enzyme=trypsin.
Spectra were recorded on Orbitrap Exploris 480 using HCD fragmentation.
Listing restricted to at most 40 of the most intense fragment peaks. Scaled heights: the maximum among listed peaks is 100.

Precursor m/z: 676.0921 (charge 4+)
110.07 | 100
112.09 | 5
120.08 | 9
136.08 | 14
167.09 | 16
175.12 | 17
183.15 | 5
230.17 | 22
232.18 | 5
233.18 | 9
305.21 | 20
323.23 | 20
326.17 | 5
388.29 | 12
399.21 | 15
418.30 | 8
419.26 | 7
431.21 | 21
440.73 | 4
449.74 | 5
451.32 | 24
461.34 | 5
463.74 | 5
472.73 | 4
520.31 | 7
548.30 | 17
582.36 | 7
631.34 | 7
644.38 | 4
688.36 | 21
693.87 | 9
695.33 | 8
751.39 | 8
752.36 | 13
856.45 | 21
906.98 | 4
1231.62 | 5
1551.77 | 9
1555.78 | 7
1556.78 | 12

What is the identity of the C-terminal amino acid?
K = lysine.

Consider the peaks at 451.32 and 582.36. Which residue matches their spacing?
The gap comes to 131.04. The residue that fits is methionine (M), residue mass 131.04.

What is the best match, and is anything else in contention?
[TMTpro]-NEM[Oxidation]GHTPLDYAREGEVMK[TMTpro]
Assignment confidence: near certain
Competing matches: nothing close

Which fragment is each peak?
immonium H at 110.07, y1+ at 451.32, y12++ at 856.45, b4-CH4SO+ at 688.36, tag ion at 305.21, b2+ at 548.30, immonium Y at 136.08, b4+ at 752.36, y9++ at 693.87, b3+ at 695.33, y10++ at 751.39, b1+ at 419.26, b3-CH4SO+ at 631.34, a2+ at 520.31, y2+ at 582.36, PLD internal at 326.17, immonium R-NH3 at 112.09, y13++ at 906.98

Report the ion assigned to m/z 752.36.
m/z 752.36 = b4+; the first 4 residues (NEMG), charge 1+.

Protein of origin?
Mitochondrial disaggregase (CLPB, Q9H078), residues 296 to 313.

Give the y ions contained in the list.
y1, y2, y9, y10, y12 and y13.